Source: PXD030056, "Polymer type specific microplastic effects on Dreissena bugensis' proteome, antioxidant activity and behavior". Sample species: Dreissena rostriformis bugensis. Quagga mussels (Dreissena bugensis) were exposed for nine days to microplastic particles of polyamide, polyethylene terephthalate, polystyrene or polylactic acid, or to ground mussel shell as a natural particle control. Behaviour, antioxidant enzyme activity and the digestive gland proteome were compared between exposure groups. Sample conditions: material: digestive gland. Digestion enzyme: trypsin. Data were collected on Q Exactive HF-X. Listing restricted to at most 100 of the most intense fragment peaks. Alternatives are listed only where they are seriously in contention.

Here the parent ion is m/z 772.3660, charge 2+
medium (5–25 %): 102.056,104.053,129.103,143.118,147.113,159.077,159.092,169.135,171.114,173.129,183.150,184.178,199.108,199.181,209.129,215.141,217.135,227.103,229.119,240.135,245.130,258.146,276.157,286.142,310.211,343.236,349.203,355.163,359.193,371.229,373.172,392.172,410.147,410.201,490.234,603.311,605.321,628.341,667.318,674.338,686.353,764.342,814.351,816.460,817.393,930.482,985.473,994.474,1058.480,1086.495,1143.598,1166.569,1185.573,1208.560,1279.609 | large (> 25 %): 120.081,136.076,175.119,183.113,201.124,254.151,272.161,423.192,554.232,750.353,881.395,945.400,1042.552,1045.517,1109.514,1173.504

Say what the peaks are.
147.113 (y(1) +K) | 276.157 (y(2) +E) | 423.192 (y(3) +M(ox)) | 554.232 (y(4) +M) | 667.318 (y(5) +L) | 814.351 (y(6) +M(ox)) | 945.400 (y(7) +M) | 1058.480 (y(8) +L) | 1173.504 (y(9) +D) | 201.124 (b(2) +LS) | 272.161 (b(3) +A) | 371.229 (b(4) +V) | 129.103 (y(1)-H2O) | 258.146 (y(2)-H2O) | 359.193 (y(3)-CH4SO) | 490.234 (y(4)-CH4SO) | 750.353 (y(6)-CH4SO) | 881.395 (y(7)-CH4SO) | 994.474 (y(8)-CH4SO) | 1109.514 (y(9)-CH4SO) | 1279.609 (y(11)-CH4SO) | 183.113 (b(2)-H2O) | 254.151 (b(3)-H2O) | 173.129 (a(2)) | 343.236 (a(4)) | 286.142 (int. AVD) | 373.172 (int. SAVD) | 102.056 (Imm-E) | 104.053 (Imm-M)

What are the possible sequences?
LSAVDLMM(ox)LMM(ox)EK (confidence 95%)